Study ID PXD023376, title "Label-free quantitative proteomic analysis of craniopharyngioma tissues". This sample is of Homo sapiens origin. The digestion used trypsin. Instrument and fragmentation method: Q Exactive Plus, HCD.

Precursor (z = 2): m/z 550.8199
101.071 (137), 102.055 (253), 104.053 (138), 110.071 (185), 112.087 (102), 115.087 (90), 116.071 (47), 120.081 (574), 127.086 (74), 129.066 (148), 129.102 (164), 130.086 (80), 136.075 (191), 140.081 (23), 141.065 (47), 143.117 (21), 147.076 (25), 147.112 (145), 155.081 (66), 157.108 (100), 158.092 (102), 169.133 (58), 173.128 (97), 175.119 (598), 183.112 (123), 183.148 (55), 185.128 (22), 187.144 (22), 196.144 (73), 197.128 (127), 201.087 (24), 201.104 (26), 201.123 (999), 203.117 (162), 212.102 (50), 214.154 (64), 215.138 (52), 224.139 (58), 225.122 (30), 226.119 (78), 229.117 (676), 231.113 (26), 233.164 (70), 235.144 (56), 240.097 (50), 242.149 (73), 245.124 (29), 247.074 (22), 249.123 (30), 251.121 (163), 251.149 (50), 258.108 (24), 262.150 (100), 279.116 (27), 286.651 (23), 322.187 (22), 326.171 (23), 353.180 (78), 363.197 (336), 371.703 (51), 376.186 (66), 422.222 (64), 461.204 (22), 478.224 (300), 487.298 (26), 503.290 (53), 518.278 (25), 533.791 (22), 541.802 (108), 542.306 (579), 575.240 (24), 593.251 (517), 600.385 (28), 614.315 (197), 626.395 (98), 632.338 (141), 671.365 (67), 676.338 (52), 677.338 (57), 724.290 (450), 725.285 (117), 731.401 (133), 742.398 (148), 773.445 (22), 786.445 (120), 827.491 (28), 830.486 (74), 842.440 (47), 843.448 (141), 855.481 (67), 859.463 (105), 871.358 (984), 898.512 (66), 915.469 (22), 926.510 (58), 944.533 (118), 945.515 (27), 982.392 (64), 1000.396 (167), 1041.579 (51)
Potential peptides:
1. RNGFPVALAR	confident, 99%
Mods: none
Formula: C49H81N17O12
Calculated mass: 1099.6251 Da
Explained intensity: 22%
Bonds covered: 8 of 9
Protein: Myeloperoxidase (MPO, P05164)
Organism: Homo sapiens
Fragment annotation:
* 175.119 = y1 +R
* 626.395 = y6
* 830.486 = y8 +GF
* 944.533 = y9 +N
* 286.651 = b5++
* 671.365 = b6 +V
* 742.398 = b7 +A
* 371.703 = b7++
* 855.481 = b8 +L
* 926.510 = b9 +A
* 157.108 = y1-H2O
* 158.092 = y1-NH3
* 827.491 = a8
* 542.306 = precursor-NH3++
* 112.087 = immonium R-NH3
* 120.081 = immonium F
Further peaks fit a co-eluting peptide: VEFMDDTSR, charge 2, m/z 550.24; its peaks: b2 229.117, y2 262.150, y3 363.197, b3 376.186, y4 478.224, y5 593.251, y6 724.290, y7 871.358, y8 1000.396